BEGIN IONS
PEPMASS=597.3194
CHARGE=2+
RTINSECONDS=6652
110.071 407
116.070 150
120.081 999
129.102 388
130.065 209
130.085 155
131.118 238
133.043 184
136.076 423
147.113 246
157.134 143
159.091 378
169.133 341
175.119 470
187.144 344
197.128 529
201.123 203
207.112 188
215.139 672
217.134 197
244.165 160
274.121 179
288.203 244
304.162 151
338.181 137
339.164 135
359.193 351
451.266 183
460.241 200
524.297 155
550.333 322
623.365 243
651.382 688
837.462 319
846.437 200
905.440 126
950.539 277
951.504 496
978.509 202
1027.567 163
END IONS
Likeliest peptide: FSLC[+57.0215]ILTPDK
How sure: 90%
Modifications: carbamidomethylation on C4; Monoisotopic mass: 1192.6162 Da; Intensity explained: 25%; Order taken from the database: F1-L3, C4-L6, P8-D9
Explained peaks:
147.113 → y1
359.193 → y3
460.241 → y4
846.437 → y7
129.102 → y1-H2O
130.085 → y1-NH3
207.112 → a2
120.081 → immonium F
133.043 → immonium C(cam)

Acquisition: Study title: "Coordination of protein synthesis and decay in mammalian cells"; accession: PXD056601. Sample source (organism): Mus musculus. Protease for the digest: trypsin. Tandem mass spectra were obtained on Orbitrap Exploris 480 by means of HCD fragmentation.